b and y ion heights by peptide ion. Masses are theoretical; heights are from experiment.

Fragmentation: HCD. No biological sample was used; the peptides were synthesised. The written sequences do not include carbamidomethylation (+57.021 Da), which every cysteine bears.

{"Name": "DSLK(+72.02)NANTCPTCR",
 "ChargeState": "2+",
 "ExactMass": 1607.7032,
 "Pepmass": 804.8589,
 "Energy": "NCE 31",
 "MZ": [175.1190, 203.0663, 316.1503, 490.2079, 516.2664, 630.3093, 701.3464, 815.3893, 908.3713, 916.4371, 1093.4513],
 "intensity": [83, 32, 50, 7, 42, 2, 37, 1, 40, 20, 100],
 "annotation": ["y1", "b2", "b3", "y8^2", "b4", "b5", "b6", "b7", "y7", "b8", "y9"]}

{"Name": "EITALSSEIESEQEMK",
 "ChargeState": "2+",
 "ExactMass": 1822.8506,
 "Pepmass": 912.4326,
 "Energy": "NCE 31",
 "MZ": [147.1128, 243.1339, 278.1533, 407.1959, 415.2187, 497.2315, 528.3028, 535.2545, 615.3348, 664.2971, 751.3291, 791.3693, 880.3717, 993.4557, 1122.4983, 1209.5304, 1289.6107, 1296.5624, 1409.6465, 1480.6836, 1581.7312],
 "intensity": [89, 100, 25, 6, 71, 17, 32, 8, 9, 15, 97, 11, 59, 63, 37, 67, 7, 91, 99, 14, 33],
 "annotation": ["y1", "b2", "y2", "y3", "b4", "y8^2", "b5", "y4", "b6", "y5", "y6", "y14^2", "y7", "y8", "y9", "y10", "b12", "y11", "y12", "y13", "y14"]}

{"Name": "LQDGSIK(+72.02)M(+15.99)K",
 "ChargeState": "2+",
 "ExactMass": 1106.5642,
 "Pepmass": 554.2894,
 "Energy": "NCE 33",
 "MZ": [147.1128, 242.1499, 294.1482, 357.1768, 494.2643, 497.7473, 501.2303, 607.3484, 694.3804, 751.4019, 866.4288, 994.4874],
 "intensity": [51, 49, 32, 8, 48, 4, 3, 13, 10, 39, 100, 6],
 "annotation": ["y1", "b2", "y2", "b3", "y3", "y8^2", "b5", "y4", "y5", "y6", "y7", "y8"]}

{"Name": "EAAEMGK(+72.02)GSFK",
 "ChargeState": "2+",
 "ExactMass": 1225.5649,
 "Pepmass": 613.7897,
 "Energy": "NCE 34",
 "MZ": [147.1128, 201.0870, 294.1812, 438.2347, 695.3723, 826.4128, 933.3982, 1026.4924],
 "intensity": [100, 53, 14, 23, 45, 36, 14, 13],
 "annotation": ["y1", "b2", "y2", "y4", "y6", "y7", "b9", "y9"]}

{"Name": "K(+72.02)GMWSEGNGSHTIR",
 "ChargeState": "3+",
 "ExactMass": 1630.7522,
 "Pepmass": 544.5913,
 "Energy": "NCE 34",
 "MZ": [175.1190, 258.1448, 263.6584, 288.2030, 307.1745, 335.6852, 389.1853, 389.2507, 392.7067, 421.2174, 485.7387, 510.2162, 526.3096, 529.2547, 575.2646, 613.3416, 622.2944, 662.2966, 670.3631, 687.8146, 716.3253, 784.4060, 841.4275, 848.3607, 970.4701, 1019.4251, 1057.5021, 1243.5814],
 "intensity": [71, 100, 13, 14, 4, 8, 94, 27, 9, 25, 14, 3, 34, 36, 8, 15, 32, 4, 37, 20, 14, 20, 83, 4, 39, 3, 95, 12],
 "annotation": ["y1", "b2", "y4^2", "y2", "y5^2", "y6^2", "b3", "y3", "y7^2", "y8^2", "y9^2", "b9^2", "y4", "y10^2", "b4", "y5", "y11^2", "b5", "y6", "y12^2", "y13^2", "y7", "y8", "b7", "y9", "b9", "y10", "y11"]}

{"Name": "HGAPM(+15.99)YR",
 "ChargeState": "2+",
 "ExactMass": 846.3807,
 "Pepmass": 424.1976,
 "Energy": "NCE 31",
 "MZ": [175.1190, 182.0924, 195.0876, 255.6101, 266.1248, 291.6389, 338.1823, 363.1775, 485.2177, 510.2129, 582.2704, 653.3076, 673.2762, 710.3290],
 "intensity": [27, 1, 83, 2, 33, 3, 5, 1, 1, 7, 38, 23, 2, 100],
 "annotation": ["y1", "b4^2", "b2", "b5^2", "b3", "y4^2", "y2", "b4", "y3", "b5", "y4", "y5", "b6", "y6"]}

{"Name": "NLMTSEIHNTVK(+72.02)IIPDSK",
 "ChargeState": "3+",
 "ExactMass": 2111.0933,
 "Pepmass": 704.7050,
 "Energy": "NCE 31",
 "MZ": [147.1128, 228.1343, 234.1448, 349.1718, 359.1747, 436.7580, 446.2245, 547.2545, 559.3086, 662.3670, 672.3926, 718.9090, 720.8612, 826.9464, 833.9453, 872.5088, 877.4702, 942.9904, 971.5771, 983.5012, 999.5325, 1072.6249, 1141.5306, 1186.6677, 1240.5990, 1323.7267, 1436.8108],
 "intensity": [6, 39, 47, 4, 23, 1, 100, 2, 15, 10, 11, 2, 1, 6, 1, 10, 17, 19, 2, 2, 1, 3, 1, 8, 2, 4, 1],
 "annotation": ["y1", "b2", "y2", "y3", "b3", "y7^2", "y4", "b5", "y5", "y11^2", "y6", "y12^2", "b12^2", "y14^2", "b14^2", "y7", "y15^2", "y16^2", "y8", "b17^2", "y17^2", "y9", "b10", "y10", "b11", "y11", "y12"]}

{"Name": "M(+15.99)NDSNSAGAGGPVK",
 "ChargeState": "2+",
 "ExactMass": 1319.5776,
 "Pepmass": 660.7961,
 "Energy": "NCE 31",
 "MZ": [147.1128, 246.1812, 262.0856, 328.6899, 343.2340, 377.1125, 400.2554, 429.2274, 457.2769, 464.1446, 472.7434, 528.3140, 530.2569, 578.1875, 585.3355, 587.2784, 656.3726, 665.2195, 736.2567, 743.4046, 793.2781, 857.4476, 864.3152, 921.3367, 944.4796, 978.3582, 1059.5065, 1075.4109, 1173.5494],
 "intensity": [41, 5, 75, 1, 31, 48, 30, 1, 57, 18, 1, 23, 1, 6, 100, 1, 60, 5, 1, 79, 1, 51, 1, 1, 72, 2, 54, 1, 15],
 "annotation": ["y1", "y2", "b2", "y8^2", "y3", "b3", "y4", "y10^2", "y5", "b4", "y11^2", "y6", "y12^2", "b5", "y7", "y13^2", "y8", "b6", "b7", "y9", "b8", "y10", "b9", "b10", "y11", "b11", "y12", "b12", "y13"]}

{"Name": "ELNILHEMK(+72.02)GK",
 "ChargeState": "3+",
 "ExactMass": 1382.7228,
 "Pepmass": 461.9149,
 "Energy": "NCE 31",
 "MZ": [147.1128, 202.6288, 204.1343, 243.1339, 357.1768, 401.1998, 404.2504, 457.7419, 470.2609, 514.2839, 535.2908, 571.3054, 627.8474, 664.3334, 720.4039, 801.3923, 849.4465, 914.4764, 980.4870, 1027.5604],
 "intensity": [13, 1, 19, 4, 4, 100, 17, 73, 1, 14, 21, 31, 2, 47, 1, 37, 1, 16, 1, 1],
 "annotation": ["y1", "y3^2", "y2", "b2", "b3", "y6^2", "y3", "y7^2", "b4", "y8^2", "y4", "y9^2", "y10^2", "y5", "b6", "y6", "b7", "y7", "b8", "y8"]}

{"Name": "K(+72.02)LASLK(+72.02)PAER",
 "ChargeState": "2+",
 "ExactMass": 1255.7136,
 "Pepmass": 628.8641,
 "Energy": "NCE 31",
 "MZ": [175.1190, 293.1840, 304.1616, 314.2074, 385.2445, 393.2294, 393.2420, 472.2514, 585.3607, 672.3675, 785.4516, 872.4836, 943.5207, 1056.6047],
 "intensity": [42, 2, 12, 56, 79, 3, 1, 67, 16, 17, 11, 69, 100, 24],
 "annotation": ["y1", "b5^2", "y2", "b2", "b3", "y6^2", "b6^2", "y4", "b5", "y5", "y6", "y7", "y8", "y9"]}

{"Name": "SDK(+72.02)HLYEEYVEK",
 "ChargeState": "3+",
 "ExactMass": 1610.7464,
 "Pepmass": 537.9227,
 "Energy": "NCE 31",
 "MZ": [147.1128, 203.0663, 269.6472, 270.6243, 334.1685, 375.2238, 403.1823, 408.6980, 473.2193, 538.2871, 540.2413, 605.2930, 653.3253, 667.3297, 705.3510, 762.8644, 796.3723, 816.3887, 945.4312, 959.4357, 1072.5198, 1074.4739, 1237.5371],
 "intensity": [14, 3, 1, 2, 1, 6, 2, 1, 3, 100, 5, 6, 4, 7, 2, 1, 5, 3, 1, 5, 1, 2, 1],
 "annotation": ["y1", "b2", "y4^2", "b4^2", "y5^2", "y3", "b3", "b6^2", "b7^2", "y4", "b4", "y9^2", "b5", "y5", "y10^2", "y11^2", "y6", "b6", "b7", "y7", "y8", "b8", "b9"]}

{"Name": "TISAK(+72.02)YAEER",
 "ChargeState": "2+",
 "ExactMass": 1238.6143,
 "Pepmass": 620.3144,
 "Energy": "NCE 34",
 "MZ": [175.1190, 215.1390, 302.1711, 304.1616, 373.2082, 433.2041, 434.2140, 469.7325, 504.2412, 513.2485, 667.3046, 867.4207, 938.4578, 1025.4899, 1138.5739],
 "intensity": [17, 14, 4, 10, 1, 5, 5, 1, 16, 1, 33, 21, 17, 100, 1],
 "annotation": ["y1", "b2", "b3", "y2", "b4", "y3", "y6^2", "y7^2", "y4", "y8^2", "y5", "y6", "y7", "y8", "y9"]}

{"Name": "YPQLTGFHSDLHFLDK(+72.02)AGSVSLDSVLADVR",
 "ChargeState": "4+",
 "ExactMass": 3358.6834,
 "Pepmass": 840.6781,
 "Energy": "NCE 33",
 "MZ": [175.1190, 261.1234, 274.1874, 287.1714, 389.1819, 389.2143, 460.2514, 466.2263, 502.2660, 573.3355, 573.7643, 603.3137, 630.3064, 657.9915, 672.4039, 681.6705, 698.8359, 700.6777, 729.6884, 759.4359, 772.3701, 791.7219, 807.4036, 828.9121, 829.4166, 852.4442, 874.4629, 886.4255, 944.4625, 986.4836, 987.5469, 1022.0021, 1050.5129, 1074.5790, 1094.0289, 1146.5215, 1173.6473, 1187.0791, 1259.6055, 1317.7009, 1344.6506, 1396.6644, 1543.7328, 1543.7589, 1656.8169],
 "intensity": [24, 8, 100, 2, 6, 13, 26, 2, 6, 64, 3, 2, 4, 20, 17, 9, 9, 7, 3, 47, 11, 3, 3, 11, 10, 2, 76, 23, 4, 27, 21, 15, 15, 57, 16, 8, 7, 6, 6, 6, 4, 5, 5, 5, 3],
 "annotation": ["y1", "b2", "y2", "y5^2", "b3", "y3", "y4", "b12^3", "b4", "y5", "b10^2", "b5", "b11^2", "b16^3", "y6", "b17^3", "b12^2", "b18^3", "b19^3", "y7", "b13^2", "b21^3", "b7", "b14^2", "b22^3", "y16^2", "y8", "b15^2", "b8", "b16^2", "y9", "b17^2", "b18^2", "y10", "b19^2", "b10", "y11", "b21^2", "b11", "y13", "b24^2", "b12", "b13", "b28^2", "b14"]}